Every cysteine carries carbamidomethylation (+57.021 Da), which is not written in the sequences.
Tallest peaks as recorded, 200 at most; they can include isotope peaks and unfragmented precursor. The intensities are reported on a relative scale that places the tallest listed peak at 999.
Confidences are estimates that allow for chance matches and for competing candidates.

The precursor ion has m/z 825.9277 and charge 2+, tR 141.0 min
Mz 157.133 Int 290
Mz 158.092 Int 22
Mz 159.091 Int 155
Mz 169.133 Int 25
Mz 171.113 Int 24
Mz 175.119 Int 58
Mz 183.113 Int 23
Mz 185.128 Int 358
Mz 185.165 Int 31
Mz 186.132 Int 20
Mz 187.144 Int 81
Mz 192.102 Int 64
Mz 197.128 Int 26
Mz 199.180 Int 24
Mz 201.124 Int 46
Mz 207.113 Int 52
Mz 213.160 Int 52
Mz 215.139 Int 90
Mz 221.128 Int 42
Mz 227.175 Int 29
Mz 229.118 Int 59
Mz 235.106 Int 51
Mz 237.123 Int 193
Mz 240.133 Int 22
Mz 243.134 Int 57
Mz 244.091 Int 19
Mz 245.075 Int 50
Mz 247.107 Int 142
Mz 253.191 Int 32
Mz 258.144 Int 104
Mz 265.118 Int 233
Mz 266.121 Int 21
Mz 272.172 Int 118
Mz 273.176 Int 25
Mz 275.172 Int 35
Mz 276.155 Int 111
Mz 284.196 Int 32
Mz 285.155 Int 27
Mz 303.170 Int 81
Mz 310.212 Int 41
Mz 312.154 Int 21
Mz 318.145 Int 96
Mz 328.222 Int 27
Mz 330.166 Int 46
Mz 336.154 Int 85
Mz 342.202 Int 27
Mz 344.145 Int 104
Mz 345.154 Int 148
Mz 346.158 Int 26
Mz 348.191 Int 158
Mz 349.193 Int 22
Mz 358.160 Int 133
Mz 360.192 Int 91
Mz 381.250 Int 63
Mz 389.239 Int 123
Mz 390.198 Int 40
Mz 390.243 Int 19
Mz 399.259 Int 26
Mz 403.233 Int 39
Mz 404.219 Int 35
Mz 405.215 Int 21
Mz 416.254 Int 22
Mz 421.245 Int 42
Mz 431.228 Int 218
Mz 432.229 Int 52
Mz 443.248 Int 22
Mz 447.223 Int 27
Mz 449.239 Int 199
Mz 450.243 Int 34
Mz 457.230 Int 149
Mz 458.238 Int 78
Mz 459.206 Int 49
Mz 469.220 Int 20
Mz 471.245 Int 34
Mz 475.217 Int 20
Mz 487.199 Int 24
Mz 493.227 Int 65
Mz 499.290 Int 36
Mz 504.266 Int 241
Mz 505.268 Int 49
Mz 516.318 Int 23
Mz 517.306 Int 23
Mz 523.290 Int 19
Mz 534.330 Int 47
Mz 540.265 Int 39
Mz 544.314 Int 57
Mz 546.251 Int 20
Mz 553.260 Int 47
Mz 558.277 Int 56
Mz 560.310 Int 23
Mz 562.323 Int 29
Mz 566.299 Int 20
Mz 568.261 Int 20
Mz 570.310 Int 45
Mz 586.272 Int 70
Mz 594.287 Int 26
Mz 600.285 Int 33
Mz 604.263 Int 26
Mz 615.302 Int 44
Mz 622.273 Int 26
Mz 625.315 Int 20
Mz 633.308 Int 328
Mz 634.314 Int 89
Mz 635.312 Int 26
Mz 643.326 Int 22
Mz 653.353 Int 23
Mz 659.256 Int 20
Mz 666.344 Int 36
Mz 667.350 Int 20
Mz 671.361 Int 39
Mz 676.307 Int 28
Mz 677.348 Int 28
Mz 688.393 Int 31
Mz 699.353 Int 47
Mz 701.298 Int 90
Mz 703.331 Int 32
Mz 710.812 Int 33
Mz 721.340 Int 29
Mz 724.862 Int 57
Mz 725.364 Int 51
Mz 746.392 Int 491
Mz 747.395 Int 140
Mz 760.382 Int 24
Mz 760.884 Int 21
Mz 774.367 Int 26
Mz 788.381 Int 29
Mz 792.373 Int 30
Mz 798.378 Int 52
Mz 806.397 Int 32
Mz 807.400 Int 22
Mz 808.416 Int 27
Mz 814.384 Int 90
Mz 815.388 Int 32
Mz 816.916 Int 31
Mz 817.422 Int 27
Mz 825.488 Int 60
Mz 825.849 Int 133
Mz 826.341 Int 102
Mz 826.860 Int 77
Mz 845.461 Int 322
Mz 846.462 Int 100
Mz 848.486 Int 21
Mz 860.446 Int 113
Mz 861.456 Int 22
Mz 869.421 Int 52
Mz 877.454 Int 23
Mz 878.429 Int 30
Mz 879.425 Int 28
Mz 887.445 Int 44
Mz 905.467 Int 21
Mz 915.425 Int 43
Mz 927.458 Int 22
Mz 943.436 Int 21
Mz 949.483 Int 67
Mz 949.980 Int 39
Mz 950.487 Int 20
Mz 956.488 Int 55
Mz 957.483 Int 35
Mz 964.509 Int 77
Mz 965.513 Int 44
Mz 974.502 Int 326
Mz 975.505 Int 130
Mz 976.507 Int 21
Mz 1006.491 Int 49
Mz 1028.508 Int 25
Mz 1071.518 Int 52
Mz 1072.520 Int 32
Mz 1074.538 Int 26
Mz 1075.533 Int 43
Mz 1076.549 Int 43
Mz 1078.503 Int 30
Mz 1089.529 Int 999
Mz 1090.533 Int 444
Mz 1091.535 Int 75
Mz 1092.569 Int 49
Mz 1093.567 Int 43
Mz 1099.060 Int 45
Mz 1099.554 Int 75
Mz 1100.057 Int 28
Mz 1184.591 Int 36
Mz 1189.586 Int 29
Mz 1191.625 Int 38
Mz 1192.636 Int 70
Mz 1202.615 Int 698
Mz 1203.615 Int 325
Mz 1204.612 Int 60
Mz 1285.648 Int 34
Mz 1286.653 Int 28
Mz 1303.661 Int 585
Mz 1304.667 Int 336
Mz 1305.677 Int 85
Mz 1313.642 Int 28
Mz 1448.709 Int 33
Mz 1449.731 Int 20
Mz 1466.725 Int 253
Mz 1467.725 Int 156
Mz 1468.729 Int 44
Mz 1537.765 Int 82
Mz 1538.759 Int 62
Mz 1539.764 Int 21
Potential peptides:
1) LAYTLDEVIEDIEK	firm, 99%
Theoretical neutral mass: 1649.8400 Da | Error: +0.5 ppm | Matched intensity: 71% | Bonds covered: 12 of 13 | Protein match: Uncharacterized protein aq_054 (aq_054, O66466) | Residues: 102-115 | Precursor neutral mass: 1649.841 Da | Residues whose order the peaks leave open: E13-K14
Peaks accounted for: y2 (276.155), y3 (389.239), y4 (504.266), y5 (633.308), y6 (746.392), y7 (845.461), y8 (974.502), y9 (1089.529), y10 (1202.615), y11 (1303.661), y12 (1466.725), y13 (1537.765), b2 (185.128), b3 (348.191), b4 (449.239), b5 (562.323), b6 (677.348), b7 (806.397), b8 (905.467), y2-H2O (258.144), y5-H2O (615.302), y8-H2O (956.488), y9-H2O (1071.518), y11-H2O (1285.648), y11-H2O++ (643.326), y12-H2O (1448.709), y12-H2O++ (724.862), y13-H2O++ (760.382), b4-H2O (431.228), b5-H2O (544.314), b7-H2O (788.381), b8-H2O (887.445), a2 (157.133), a4 (421.245), a5 (534.330), precursor-H2O++ (816.916), internal VI-CO (185.165), internal TL-CO (187.144), internal TL-H2O (197.128), internal LD-CO (201.124), internal AY-CO (207.113), internal VI (213.160), internal TL (215.139), internal LD (229.118), internal AY (235.106), internal YT-CO (237.123), internal IE (243.134), internal DE (245.075), internal YT-H2O (247.107), internal YT (265.118), internal TLD-H2O (312.154), internal AYT-H2O (318.145), internal TLD (330.166), internal AYT (336.154), internal EVI (342.202), internal DEV (344.145), internal LDE (358.160), internal LDEV (457.230), internal TLDE (459.206), internal EVIE (471.245), internal YTLD (493.227), b2 iso1 (186.132), internal YT iso1 (266.121), b3 iso1 (349.193), y3 iso1 (390.243), b4-H2O iso1 (432.229), b4 iso1 (450.243), internal LDEV iso1 (458.238), y4 iso1 (505.268), y5 iso1 (634.314), y5 iso2 (635.312), y12-H2O++ iso1 (725.364), y6 iso1 (747.395), y13-H2O++ iso1 (760.884), b7 iso1 (807.400), precursor-H2O++ iso1 (817.422), y7 iso1 (846.462), y8-H2O iso1 (957.483), y8 iso1 (975.505), y8 iso2 (976.507), y9-H2O iso1 (1072.520), y9 iso1 (1090.533), y9 iso2 (1091.535), y10 iso1 (1203.615), y10 iso2 (1204.612), y11-H2O iso1 (1286.653), y11 iso1 (1304.667), y11 iso2 (1305.677), y12 iso1 (1467.725), y12 iso2 (1468.729), y13 iso1 (1538.759), y13 iso2 (1539.764)

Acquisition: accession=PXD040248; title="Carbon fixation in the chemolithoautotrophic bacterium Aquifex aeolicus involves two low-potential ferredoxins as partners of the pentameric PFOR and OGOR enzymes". The sample was obtained from Aquifex aeolicus. Conditions of this sample: strain: VF5; material: cells; medium: SME mineral medium with thiosulfate under H2/CO2; time: late exponential phase; extract: total protein extract (5% SDS), S-Trap digestion. Protease used: trypsin. Instrument: Q Exactive (fragmentation by HCD).